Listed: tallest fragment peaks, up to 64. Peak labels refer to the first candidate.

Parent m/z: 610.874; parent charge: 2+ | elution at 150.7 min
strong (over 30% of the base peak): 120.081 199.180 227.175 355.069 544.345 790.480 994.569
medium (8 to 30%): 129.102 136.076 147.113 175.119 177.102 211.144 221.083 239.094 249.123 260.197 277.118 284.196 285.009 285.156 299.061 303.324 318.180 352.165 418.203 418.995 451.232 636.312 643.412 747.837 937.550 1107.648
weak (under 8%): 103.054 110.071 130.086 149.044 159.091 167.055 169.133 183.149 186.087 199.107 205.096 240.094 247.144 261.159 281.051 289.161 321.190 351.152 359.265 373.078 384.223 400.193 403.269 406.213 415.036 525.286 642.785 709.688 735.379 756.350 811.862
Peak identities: 120.081 -> immonium F; 129.102 -> y1-H2O; 130.086 -> y1-NH3; 147.113 -> y1; 177.102 -> internal GF-CO; 186.087 -> internal GQ; 199.180 -> a2; 205.096 -> internal GF; 227.175 -> b2; 247.144 -> internal FV; 260.197 -> y2; 284.196 -> b3; 285.156 -> internal VGQ; 318.180 -> internal LGF; 352.165 -> internal GFF; 359.265 -> y3; 384.223 -> internal VGQV; 451.232 -> internal GFFV; 544.345 -> y5; 643.412 -> y6; 790.480 -> y7; 937.550 -> y8; 994.569 -> y9; 1107.648 -> y10
Interpretation: LLGFFVGQVLK
Confidence: very high, 99%
Modifications: none
Elemental formula: C61H97N13O13
Calculated monoisotopic mass: 1219.7329 Da
Bonds covered: 9 of 10
Order not fixed by the main ion series: G7-Q8

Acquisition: Sample conditions: organism: microbial mat metagenome (Epsilon- and Gammaproteobacteria); material: filamentous microbial biofilm; setting: shallow-water marine gas vent, about 3 m depth; extract: total protein, Laemmli buffer and urea, in-gel trypsin digest; method: label-free nanoLC-MS/MS, C18, Q Exactive HF, data-dependent acquisition. For digestion, trypsin was used.